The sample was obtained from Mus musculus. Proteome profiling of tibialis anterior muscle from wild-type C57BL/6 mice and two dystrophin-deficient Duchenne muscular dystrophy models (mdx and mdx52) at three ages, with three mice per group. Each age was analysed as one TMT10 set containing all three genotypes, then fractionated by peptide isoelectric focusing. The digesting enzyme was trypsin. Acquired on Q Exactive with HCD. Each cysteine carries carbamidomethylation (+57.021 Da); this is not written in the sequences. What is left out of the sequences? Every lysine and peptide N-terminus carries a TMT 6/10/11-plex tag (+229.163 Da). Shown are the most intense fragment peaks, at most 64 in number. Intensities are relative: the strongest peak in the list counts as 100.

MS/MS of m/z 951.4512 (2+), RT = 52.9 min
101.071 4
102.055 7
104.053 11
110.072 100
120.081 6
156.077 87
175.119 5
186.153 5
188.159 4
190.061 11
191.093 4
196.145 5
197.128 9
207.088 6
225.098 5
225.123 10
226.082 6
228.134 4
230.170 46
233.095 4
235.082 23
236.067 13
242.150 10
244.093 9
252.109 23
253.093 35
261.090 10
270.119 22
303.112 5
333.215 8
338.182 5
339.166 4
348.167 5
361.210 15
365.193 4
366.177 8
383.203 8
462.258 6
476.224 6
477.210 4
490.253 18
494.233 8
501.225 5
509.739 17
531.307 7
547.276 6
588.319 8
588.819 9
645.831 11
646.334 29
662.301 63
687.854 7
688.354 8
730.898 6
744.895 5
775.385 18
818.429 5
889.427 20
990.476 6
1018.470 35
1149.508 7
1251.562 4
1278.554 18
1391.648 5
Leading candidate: MEGDLNEMEIQLNH 99%
Calculated mass: 1900.8862 Da
Matched intensity: 71%
Cleavages seen: 13 of 13
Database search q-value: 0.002
Observed mass: 1900.888 Da
Termini: one end was not made by the enzyme
Peak labels:
101.071 4 Imm-Q
102.055 7 Imm-E
104.053 11 Imm-M
110.072 100 Imm-H
120.081 6 ?
156.077 87 y_1
175.119 5 ?
186.153 5 ?
188.159 4 ?
190.061 11 ?
191.093 4 ?
196.145 5 ?
197.128 9 ?
207.088 6 ?
225.098 5 ?
225.123 10 ?
226.082 6 int. NE-18
228.134 4 int. LN
230.170 46 tag ion
233.095 4 int. EM-28
235.082 23 ?
236.067 13 ?
242.150 10 int. IQ
244.093 9 int. NE
252.109 23 y_2-18
253.093 35 y_2-17
261.090 10 int. EM
270.119 22 y_2
303.112 5 ?
333.215 8 a_1
338.182 5 ?
339.166 4 ?
348.167 5 ?
361.210 15 b_1
365.193 4 y_3-18
366.177 8 y_3-17
383.203 8 y_3
462.258 6 a_2
476.224 6 ?
477.210 4 ?
490.253 18 b_2
494.233 8 y_4-17
501.225 5 ?
509.739 17 ?
531.307 7 ?
547.276 6 b_3
588.319 8 ?
588.819 9 ?
645.831 11 ?
646.334 29 ?
662.301 63 b_4
687.854 7 ?
688.354 8 ?
730.898 6 ?
744.895 5 ?
775.385 18 b_5
818.429 5 ?
889.427 20 b_6
990.476 6 a_7
1018.470 35 b_7
1149.508 7 b_8
1251.562 4 ?
1278.554 18 b_9
1391.648 5 b_10